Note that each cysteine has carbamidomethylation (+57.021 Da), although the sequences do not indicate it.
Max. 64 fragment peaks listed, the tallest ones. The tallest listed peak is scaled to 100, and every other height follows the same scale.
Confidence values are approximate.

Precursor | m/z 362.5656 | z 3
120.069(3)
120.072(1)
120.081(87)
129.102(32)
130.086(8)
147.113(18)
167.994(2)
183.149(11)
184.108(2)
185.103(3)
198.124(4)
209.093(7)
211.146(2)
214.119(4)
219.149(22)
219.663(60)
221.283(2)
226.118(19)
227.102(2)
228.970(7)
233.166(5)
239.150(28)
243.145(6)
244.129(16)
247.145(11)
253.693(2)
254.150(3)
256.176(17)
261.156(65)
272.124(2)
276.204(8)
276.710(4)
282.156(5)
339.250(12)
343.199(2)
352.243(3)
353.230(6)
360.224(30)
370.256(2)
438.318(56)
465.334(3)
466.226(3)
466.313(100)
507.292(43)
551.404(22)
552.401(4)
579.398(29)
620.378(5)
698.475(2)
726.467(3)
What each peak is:
m/z 147.113: y_1 +K
m/z 261.156: y_2 +N
m/z 360.224: y_3 +V
m/z 507.292: y_4 +F
m/z 254.150: y_4++
m/z 620.378: y_5 +L
m/z 256.176: b_2 +VR
m/z 353.230: b_3 +P
m/z 466.313: b_4 +I
m/z 579.398: b_5 +L
m/z 726.467: b_6 +F
m/z 129.102: y_1-H2O
m/z 130.086: y_1-NH3
m/z 243.145: y_2-H2O
m/z 244.129: y_2-NH3
m/z 343.199: y_3-NH3
m/z 239.150: b_2-NH3
m/z 120.081: b_2-NH3++
m/z 438.318: a_4
m/z 551.404: a_5
m/z 698.475: a_6
m/z 183.149: PI-CO internal
m/z 211.146: PI internal
m/z 214.119: VN internal
m/z 219.149: FV-CO internal
m/z 247.145: FV internal
Top candidate: VRPILFVNK (prob. 0.99)
Modified residues: none
Calculated mass: 1084.6757 Da
Mass error: -0.7 ppm
Share of listed intensity explained: 79%
Cleavages seen: 7 of 8
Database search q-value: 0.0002
Residues the ladder does not order: V1-R2

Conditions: Recorded for this sample: organism: Metallosphaera javensis; material: whole cells; treatment: none (host monoculture). Proteolysis was carried out with trypsin. Fragment spectra were generated by HCD and measured on Orbitrap Exploris 480.